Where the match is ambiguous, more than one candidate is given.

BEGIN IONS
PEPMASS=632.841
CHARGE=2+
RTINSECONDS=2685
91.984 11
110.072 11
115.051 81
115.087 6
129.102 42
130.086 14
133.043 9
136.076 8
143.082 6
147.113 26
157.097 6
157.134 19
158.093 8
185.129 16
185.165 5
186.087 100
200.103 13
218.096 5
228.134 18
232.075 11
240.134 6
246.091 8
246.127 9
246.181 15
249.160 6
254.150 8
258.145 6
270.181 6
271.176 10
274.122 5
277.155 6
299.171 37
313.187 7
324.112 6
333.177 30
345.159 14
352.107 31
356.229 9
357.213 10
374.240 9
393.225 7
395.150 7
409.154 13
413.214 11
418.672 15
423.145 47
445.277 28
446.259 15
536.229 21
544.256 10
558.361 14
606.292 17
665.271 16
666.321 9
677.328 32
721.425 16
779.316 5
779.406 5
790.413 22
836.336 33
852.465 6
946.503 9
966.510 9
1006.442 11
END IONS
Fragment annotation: 147.113 [y1+], 246.181 [y2+], 374.240 [y3+], 445.277 [y4+], 558.361 [y5+], 721.425 [y6+], 852.465 [y7+], 966.510 [y8+], 115.051 [b1+], 186.087 [b2+], 299.171 [b3+], 413.214 [b4+], 544.256 [b5+], 129.102 [y1-H2O+], 130.086 [y1-NH3+], 356.229 [y3-H2O+], 357.213 [y3-NH3+], 158.093 [a2+], 271.176 [a3+], 313.187 [internal IAQ], 409.154 [internal NMY], 136.076 [Imm-Y]
Call: [Carbamyl]-AALNMYIAQVK
Assignment confidence: 90%
Molecular formula: C56H93N15O16S; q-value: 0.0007

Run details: The protein sample was treated with trypsin for digestion. MS instrument: Q Exactive | fragmentation: HCD.